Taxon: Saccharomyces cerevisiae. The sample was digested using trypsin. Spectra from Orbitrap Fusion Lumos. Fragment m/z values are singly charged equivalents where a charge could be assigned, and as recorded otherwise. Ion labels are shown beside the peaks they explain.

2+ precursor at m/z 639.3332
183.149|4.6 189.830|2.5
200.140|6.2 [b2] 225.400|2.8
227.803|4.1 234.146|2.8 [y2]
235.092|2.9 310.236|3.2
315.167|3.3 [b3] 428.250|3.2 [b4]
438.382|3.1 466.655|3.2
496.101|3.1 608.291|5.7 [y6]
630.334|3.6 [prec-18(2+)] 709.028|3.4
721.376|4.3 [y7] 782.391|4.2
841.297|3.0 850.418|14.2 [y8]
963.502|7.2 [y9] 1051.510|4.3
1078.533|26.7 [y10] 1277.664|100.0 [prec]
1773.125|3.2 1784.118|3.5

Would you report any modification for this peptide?
No, nothing to report.

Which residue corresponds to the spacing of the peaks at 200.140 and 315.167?
The gap comes to 115.027. The residue that fits is aspartate (D), residue mass 115.027.

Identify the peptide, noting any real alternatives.
1) AKDIEISASESK, 99%

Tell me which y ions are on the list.
y2, y6, y7, y8, y9 and y10.